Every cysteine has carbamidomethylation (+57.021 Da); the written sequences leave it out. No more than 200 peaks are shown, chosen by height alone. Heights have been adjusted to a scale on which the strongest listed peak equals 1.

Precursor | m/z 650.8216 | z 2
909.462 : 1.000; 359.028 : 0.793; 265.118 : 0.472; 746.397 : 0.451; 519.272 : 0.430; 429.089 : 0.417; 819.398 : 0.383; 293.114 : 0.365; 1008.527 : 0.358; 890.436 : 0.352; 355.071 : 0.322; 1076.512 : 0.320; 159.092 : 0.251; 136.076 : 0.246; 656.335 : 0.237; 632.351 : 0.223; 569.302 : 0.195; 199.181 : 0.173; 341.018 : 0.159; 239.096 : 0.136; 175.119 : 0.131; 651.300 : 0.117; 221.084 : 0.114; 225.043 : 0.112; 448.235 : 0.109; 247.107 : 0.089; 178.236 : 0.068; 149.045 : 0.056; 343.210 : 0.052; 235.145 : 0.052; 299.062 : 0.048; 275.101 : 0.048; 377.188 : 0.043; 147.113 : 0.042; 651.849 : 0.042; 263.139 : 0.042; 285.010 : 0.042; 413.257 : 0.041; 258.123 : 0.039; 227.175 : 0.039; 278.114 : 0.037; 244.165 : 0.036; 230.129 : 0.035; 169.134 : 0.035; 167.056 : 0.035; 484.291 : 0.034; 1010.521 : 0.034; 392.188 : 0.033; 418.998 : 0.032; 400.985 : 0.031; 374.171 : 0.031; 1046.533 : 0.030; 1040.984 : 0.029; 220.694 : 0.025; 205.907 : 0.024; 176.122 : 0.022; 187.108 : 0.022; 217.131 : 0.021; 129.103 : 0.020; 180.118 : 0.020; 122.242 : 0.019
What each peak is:
- y1 +R, 175.119
- y4 +AAM, 448.235
- y5 +A, 519.272
- y6 +L, 632.351
- y7 +N, 746.397
- y8 +Y, 909.462
- y9 +V, 1008.527
- b2 +EY, 293.114
- b3 +V, 392.188
- b2-H2O, 275.101
- b3-H2O, 374.171
- a2, 265.118
- int(YV-CO), 235.145
- int(YV), 263.139
- int(YN), 278.114
- Imm-Y, 136.076
- y1 M+1, 176.122
Match: EYVYNLAAAMR
How sure: 99%
Formula: C58H89N15O17S; Theoretical neutral mass: 1299.6282 Da; Precursor error: +0.4 ppm; Bond coverage: 7 of 10; Neutral mass: 1299.629 Da

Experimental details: Species listed for the study: Spodoptera frugiperda and Trichoplusia ni. Sample details: strain: High Five; material: cells; extract: tryptic peptides, high pH reversed-phase prefractionated; method: MaxQuant Andromeda peak list, HCD FTMS. Protein digestion was performed with trypsin. Fragment peaks have been charge-reduced to 1+ wherever their charge could be determined.